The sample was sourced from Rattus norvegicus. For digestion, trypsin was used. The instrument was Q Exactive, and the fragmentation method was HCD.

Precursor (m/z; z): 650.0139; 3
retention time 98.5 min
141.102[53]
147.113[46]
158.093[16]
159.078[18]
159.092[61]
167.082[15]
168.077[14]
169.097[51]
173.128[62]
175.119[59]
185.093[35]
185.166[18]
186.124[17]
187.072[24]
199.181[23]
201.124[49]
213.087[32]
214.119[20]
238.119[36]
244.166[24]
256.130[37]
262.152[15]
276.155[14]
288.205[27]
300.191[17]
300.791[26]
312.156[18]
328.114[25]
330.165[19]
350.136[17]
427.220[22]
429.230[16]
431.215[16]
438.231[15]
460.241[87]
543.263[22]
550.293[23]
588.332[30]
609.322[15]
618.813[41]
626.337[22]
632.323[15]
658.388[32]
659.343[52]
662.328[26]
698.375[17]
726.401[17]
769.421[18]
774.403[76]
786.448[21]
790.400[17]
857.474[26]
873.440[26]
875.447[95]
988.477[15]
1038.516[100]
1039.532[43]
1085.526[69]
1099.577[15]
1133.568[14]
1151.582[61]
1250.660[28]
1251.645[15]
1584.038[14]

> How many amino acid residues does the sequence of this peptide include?
18 residues.

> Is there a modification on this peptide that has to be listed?
The answer is no.

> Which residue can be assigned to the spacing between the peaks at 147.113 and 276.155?
Spacing 129.042 -> glutamate (E), residue mass 129.043.

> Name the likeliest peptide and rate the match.
1. APSIETVVLYTGEKPSEK | 99%

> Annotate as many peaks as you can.
m/z 1038.516: y9
m/z 875.447: y8
m/z 460.241: y4
m/z 774.403: y7
m/z 1151.582: y10
m/z 141.102: a2
m/z 169.097: b2
m/z 147.113: y1
m/z 256.130: b3
m/z 238.119: b3-H2O
m/z 588.332: y5
m/z 1250.660: y11
m/z 626.337: y17 3+
m/z 427.220: internal PSIE
m/z 330.165: internal SIE
m/z 312.156: internal SIE-H2O
m/z 300.191: internal TVV
m/z 790.400: y14 2+
m/z 698.375: b7
m/z 431.215: internal SIET
m/z 429.230: y8-H2O 2+
m/z 438.231: y8 2+
m/z 1133.568: y10-H2O
m/z 276.155: y2